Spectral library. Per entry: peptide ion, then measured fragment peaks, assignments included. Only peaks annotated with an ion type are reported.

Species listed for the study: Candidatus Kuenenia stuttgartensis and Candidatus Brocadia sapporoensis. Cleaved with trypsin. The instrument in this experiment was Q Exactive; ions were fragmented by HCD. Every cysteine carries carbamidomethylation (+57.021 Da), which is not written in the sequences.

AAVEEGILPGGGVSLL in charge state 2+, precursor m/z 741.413
132.102 104 [y1]; 143.081 130 [b2]; 212.102 256 [internal PGG]; 242.149 350 [b3];
245.185 329 [y2]; 269.124 890 [internal PGGG]; 271.139 77 [internal GGGV]; 284.196 78 [internal GIL];
298.103 97 [internal EEG-H2O]; 300.154 186 [internal AVE]; 301.150 82 [internal GGVS]; 316.113 299 [internal EEG];
325.186 88 [internal LPGG]; 343.197 83 [a4]; 353.181 164 [b4-H2O]; 358.160 152 [internal VEE];
368.192 892 [internal PGGGV]; 371.192 220 [b4]; 415.181 95 [internal VEEG]; 429.197 221 [internal AVEE];
455.224 479 [internal PGGGVS]; 482.224 156 [b5-H2O]; 500.234 121 [b5]; 539.245 83 [b6-H2O];
557.256 390 [b6]; 642.345 212 [a7]; 652.329 144 [b7-H2O]; 670.339 543 [b7];
681.392 189 [y8-H2O]; 699.402 999 [y8]; 755.428 90 [a8]; 783.423 235 [b8];
812.485 245 [y9]; 1051.539 76 [b12]
Chance of being right: 99%